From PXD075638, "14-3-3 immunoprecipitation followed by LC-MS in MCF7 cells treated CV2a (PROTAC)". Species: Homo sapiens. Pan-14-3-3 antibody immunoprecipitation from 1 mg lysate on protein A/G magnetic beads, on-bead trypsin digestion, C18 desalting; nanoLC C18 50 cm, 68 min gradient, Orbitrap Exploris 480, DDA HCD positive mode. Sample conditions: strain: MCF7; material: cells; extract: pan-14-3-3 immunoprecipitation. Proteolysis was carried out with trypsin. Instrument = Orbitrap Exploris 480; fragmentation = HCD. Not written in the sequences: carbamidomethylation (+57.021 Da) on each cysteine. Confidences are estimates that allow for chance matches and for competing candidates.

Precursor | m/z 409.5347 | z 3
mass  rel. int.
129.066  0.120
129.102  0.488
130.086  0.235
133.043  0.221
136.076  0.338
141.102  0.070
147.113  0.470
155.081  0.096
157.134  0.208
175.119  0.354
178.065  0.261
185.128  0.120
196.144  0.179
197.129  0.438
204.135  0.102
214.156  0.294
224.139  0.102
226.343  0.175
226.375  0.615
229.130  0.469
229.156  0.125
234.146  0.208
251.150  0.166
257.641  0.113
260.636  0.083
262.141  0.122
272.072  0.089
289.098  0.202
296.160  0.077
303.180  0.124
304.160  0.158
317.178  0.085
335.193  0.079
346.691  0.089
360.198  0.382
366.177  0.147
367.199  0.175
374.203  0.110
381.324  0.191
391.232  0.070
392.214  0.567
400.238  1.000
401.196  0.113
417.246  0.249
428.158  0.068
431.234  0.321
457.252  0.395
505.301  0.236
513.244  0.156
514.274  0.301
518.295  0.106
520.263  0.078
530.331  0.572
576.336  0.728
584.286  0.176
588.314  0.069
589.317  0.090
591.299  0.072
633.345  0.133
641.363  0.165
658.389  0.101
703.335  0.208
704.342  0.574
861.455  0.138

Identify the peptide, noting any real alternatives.
LHDFAEGPGQR
Est. probability: 99%

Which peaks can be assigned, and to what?
* 175.119 = y1
* 229.130 = y4(2+)
* 251.150 = b2
* 257.641 = y5(2+)
* 303.180 = y2
* 360.198 = y3
* 366.177 = b3
* 457.252 = y4
* 513.244 = b4
* 514.274 = y5
* 584.286 = b5
Probable second peptide in the scan: HRPELIDYGK, 3+, precursor 409.89. Ions: y1 147.113, y2 204.135, y3 367.199, b4 520.263, b5 633.345, b7 861.455